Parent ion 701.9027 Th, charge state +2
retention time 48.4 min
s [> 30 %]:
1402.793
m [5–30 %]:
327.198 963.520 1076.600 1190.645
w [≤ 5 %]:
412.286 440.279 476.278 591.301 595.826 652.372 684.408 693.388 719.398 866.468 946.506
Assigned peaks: 476.278 = y4+, 591.301 = y5+, 719.398 = y6+, 866.468 = y7+, 963.520 = y8+, 1076.600 = y9+, 1190.645 = y10+, 595.826 = y10++, 652.372 = y11++, 327.198 = b3+, 440.279 = b4+, 684.408 = b6+, 946.506 = y8-NH3+, 412.286 = a4+, 693.388 = precursor-NH3++, 1402.793 = precursor+
Possible sequences:
* VLNLPFKDTISR	0.99
Modified residues: none | Theoretical neutral mass: 1401.7980 Da | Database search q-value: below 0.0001 | Observed mass: 1401.791 Da

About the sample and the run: enzyme=trypsin.